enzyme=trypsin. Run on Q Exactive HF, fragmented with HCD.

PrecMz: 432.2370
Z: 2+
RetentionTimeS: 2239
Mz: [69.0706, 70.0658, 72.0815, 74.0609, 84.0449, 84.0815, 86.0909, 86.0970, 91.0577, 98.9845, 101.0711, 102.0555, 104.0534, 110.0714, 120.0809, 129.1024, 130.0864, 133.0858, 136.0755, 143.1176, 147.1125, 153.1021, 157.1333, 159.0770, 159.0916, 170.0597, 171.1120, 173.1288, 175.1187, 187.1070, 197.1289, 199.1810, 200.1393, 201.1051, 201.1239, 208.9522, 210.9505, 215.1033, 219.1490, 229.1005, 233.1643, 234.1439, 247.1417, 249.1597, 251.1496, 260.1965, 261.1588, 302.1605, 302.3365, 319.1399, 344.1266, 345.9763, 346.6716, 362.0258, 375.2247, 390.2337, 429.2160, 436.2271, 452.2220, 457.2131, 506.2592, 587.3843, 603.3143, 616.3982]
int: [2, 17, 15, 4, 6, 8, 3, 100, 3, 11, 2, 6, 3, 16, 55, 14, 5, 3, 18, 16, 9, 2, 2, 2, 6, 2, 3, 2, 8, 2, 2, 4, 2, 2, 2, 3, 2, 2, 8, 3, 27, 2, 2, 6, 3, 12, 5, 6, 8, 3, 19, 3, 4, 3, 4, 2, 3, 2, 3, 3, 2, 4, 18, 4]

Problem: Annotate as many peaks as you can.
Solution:
70.0658,immonium P
84.0815,immonium K-17
86.0970,immonium L/I
104.0534,immonium M
120.0809,immonium F
129.1024,y1-18
130.0864,y1-17
147.1125,y1
201.1051,int PM-28
229.1005,int PM
233.1643,a2
260.1965,y2
261.1588,b2
302.1605,y5^2
344.1266,int PMD
375.2247,y3
457.2131,int PMDL
506.2592,y4
603.3143,y5

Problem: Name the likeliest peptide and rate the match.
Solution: {"IFPMDLK": 0.99}

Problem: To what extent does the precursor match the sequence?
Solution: Since the calculated m/z is 432.2384, the error works out to -3.3 ppm.

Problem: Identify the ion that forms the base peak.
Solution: The signal at m/z 86.0970 is annotated immonium L/I: the immonium ion of leucine or isoleucine.

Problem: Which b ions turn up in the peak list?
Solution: b2.